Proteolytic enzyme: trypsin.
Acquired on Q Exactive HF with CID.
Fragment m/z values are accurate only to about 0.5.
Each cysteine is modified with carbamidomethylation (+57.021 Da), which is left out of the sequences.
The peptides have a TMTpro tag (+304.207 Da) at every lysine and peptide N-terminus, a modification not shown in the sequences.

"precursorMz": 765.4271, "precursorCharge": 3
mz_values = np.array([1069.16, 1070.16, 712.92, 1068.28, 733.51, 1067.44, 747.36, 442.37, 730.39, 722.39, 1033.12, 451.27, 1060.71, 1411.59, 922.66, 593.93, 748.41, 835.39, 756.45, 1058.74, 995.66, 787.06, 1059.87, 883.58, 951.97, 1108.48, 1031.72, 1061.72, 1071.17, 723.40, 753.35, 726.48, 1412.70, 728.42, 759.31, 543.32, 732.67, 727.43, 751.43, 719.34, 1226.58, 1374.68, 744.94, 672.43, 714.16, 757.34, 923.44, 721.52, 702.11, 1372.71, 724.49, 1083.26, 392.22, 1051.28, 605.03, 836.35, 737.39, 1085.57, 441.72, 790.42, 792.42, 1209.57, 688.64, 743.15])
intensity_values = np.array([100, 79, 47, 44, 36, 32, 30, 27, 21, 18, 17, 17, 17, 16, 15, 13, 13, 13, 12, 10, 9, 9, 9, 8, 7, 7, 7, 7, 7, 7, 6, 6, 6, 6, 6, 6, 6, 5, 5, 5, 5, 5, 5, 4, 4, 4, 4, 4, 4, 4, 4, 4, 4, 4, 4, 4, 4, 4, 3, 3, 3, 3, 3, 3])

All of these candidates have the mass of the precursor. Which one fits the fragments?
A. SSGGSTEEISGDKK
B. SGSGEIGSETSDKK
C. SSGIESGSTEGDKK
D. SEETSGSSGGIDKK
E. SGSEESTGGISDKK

Candidate B, SGSGEIGSETSDKK. How many b and y ions does each candidate match? 8 for A, 18 for B, 9 for C, 9 for D and 12 for E.

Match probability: 0.99
Peak assignments: 442.37: y(2) 2+, 730.39: y(8) 2+, 722.39: b(5), 451.27: y(1), 1411.59: b(12), 922.66: b(13) 2+, 593.93: y(5) 2+, 835.39: b(6), 787.06: y(9) 2+, 883.58: y(2), 951.97: y(13) 2+, 1108.48: b(9), 723.40: b(5) isotope, 1412.70: b(12) isotope, 543.32: y(4) 2+, 702.11: y(7) 2+, 392.22: b(1), 836.35: b(6) isotope, 1085.57: y(4), 1209.57: b(10)